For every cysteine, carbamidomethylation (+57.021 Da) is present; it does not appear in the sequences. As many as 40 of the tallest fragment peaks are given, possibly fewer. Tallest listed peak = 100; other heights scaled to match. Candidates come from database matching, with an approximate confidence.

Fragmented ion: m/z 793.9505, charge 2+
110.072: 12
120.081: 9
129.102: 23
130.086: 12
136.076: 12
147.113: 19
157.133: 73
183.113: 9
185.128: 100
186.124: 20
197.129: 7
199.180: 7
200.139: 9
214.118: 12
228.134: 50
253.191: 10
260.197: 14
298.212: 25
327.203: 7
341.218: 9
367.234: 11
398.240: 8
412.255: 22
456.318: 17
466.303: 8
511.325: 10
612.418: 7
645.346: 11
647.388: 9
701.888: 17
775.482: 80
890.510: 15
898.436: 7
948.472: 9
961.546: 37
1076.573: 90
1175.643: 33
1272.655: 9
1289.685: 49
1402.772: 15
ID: ALLNVDADYRPVLK
Estimated confidence: 0.99
Chemical formula: C72H119N19O21
Precursor error: +2.3 ppm
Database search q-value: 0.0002
Residues whose order the peaks leave open: A1-L2, P11-V12
Explained peaks: y1+ (147.113), y2+ (260.197), y4+ (456.318), y5+ (612.418), y6+ (775.482), y7+ (890.510), y8+ (961.546), y9+ (1076.573), y10+ (1175.643), y11+ (1289.685), y11++ (645.346), y12+ (1402.772), y12++ (701.888), b2+ (185.128), b3+ (298.212), b4+ (412.255), b5+ (511.325), y1-H2O+ (129.102), y1-NH3+ (130.086), y11-NH3+ (1272.655), a2+ (157.133), int(NV-CO) (186.124), int(PV) (197.129), int(LN-CO) (200.139), int(NV) (214.118), int(LN) (228.134), int(LNV) (327.203), int(LLN) (341.218), Y immonium (136.076)

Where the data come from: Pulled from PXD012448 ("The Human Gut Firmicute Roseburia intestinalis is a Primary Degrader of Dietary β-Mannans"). Species sampled: Roseburia intestinalis L1-82. The sample: strain: L1-82; genome: PRJNA30005; medium: YCFA with 0.5% acetylated galactoglucomannan; time: mid-exponential phase. Peptides were generated by digestion with trypsin. Spectra were recorded on Q Exactive using HCD fragmentation.